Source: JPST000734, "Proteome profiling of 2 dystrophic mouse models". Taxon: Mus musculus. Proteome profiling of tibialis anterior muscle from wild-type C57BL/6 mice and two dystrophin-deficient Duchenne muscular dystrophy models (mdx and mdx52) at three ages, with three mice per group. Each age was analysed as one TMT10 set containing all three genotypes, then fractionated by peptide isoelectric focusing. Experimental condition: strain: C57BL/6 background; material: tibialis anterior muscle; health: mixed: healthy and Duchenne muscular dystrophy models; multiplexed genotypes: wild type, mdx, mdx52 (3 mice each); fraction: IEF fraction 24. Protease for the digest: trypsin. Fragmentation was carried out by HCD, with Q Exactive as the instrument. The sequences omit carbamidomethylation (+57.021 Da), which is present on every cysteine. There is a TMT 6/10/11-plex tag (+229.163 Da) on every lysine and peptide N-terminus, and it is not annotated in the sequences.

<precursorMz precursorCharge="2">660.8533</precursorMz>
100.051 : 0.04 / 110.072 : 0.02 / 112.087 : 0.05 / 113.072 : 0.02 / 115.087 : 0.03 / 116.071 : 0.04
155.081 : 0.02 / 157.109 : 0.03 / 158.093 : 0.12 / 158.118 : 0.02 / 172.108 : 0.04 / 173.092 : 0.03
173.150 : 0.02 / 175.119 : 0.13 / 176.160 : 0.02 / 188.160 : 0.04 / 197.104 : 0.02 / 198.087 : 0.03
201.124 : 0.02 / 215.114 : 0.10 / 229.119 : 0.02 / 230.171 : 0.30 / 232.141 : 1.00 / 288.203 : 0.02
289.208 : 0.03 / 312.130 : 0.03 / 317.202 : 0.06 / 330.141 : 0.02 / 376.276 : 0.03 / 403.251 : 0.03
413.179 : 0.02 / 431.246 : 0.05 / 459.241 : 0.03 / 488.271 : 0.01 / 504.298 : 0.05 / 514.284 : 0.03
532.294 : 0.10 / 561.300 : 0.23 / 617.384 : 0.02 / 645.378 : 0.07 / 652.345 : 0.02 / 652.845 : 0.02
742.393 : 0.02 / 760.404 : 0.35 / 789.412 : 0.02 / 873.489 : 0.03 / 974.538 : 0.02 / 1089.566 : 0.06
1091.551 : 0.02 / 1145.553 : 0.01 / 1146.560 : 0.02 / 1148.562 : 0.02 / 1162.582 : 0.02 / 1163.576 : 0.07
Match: SNTLDITDGR
Conf.: almost certain, 99%
Modified residues: only the fixed ones | Formula: C51[13C]4H94N15[15N]O21 | Bond coverage: 9 of 9 | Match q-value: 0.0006 | Protein: FRY like transcription coactivator (Fryl, F8VQ05) | Residues: 1958-1967 | Organism: Mus musculus | Order taken from the database: none
Peak annotations: 112.087 [R-17 immonium] | 157.109 [y1-18] | 158.093 [y1-17] | 175.119 [y1] | 201.124 [int(LD-28)] | 215.114 [y2-17] | 229.119 [int(LD)] | 230.171 [intact tag] | 232.141 [y2] | 289.208 [a1] | 317.202 [b1] | 330.141 [y3-17] | 403.251 [a2] | 431.246 [b2] | 504.298 [a3] | 514.284 [b3-18] | 532.294 [b3] | 561.300 [y5] | 617.384 [a4] | 645.378 [b4] | 652.345 [precursor-17^2] | 652.845 [precursor-17^2 M+1] | 742.393 [b5-18] | 760.404 [b5] | 789.412 [y7] | 873.489 [b6] | 974.538 [b7] | 1089.566 [b8]